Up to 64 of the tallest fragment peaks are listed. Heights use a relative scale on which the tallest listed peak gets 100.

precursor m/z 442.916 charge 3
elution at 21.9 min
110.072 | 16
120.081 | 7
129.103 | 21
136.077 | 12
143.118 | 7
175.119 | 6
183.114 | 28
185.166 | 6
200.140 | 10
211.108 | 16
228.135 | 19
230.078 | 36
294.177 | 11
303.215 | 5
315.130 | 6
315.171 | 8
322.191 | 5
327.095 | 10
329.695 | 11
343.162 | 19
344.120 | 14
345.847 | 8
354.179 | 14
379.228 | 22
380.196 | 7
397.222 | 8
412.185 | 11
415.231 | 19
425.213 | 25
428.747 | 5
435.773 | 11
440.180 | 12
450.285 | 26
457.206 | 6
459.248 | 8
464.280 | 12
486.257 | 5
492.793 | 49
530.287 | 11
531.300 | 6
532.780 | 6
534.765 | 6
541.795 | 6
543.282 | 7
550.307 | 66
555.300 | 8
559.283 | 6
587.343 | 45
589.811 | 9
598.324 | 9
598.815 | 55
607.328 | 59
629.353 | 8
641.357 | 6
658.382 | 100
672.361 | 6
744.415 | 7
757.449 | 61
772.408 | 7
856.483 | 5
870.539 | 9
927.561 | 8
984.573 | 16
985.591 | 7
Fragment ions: y2 (303.215) | y3 (450.285) | y4 (587.343) | y4++ (294.177) | y5 (658.382) | y5++ (329.695) | y6 (757.449) | y6++ (379.228) | y7 (870.539) | y7++ (435.773) | y8 (927.561) | y8++ (464.280) | y9 (984.573) | y9++ (492.793) | y10++ (550.307) | y11++ (607.328) | b2 (228.135) | b3 (343.162) | b5 (457.206) | y1-H2O (129.103) | y5-NH3 (641.357) | y10-NH3++ (541.795) | y11-H2O++ (598.324) | y11-NH3++ (598.815) | b2-NH3 (211.108) | b5-NH3 (440.180) | a2 (200.140) | a3 (315.171) | int(ND) (230.078) | int(NDGG) (344.120) | Imm-H (110.072) | Imm-F (120.081)
Matches:
#1 LNDGGLVAHFRK	0.99
Modified residues: none
Formula: C59H95N19O16
Monoisotopic mass: 1325.7204 Da
Matched intensity: 73%
Cleavages seen: 10 of 11
Precursor neutral mass: 1325.726 Da
Specificity: one end was not made by the enzyme
Order not fixed by the main ion series: R11-K12

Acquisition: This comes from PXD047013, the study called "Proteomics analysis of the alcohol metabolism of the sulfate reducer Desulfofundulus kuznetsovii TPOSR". The material is from Desulfofundulus sp. TPOSR. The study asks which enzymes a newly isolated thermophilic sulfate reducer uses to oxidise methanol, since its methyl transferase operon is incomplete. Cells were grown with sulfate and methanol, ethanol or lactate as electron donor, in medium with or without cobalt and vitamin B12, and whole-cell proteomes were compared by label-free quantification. Recorded for this sample: strain: TPOSR (DSM 110707); genome: GCF_011393055.1; material: cells; treatment: lactate (20 mM) as electron donor; time: mid-exponential phase. The digest was prepared with trypsin. These are HCD spectra acquired on Orbitrap Exploris 480.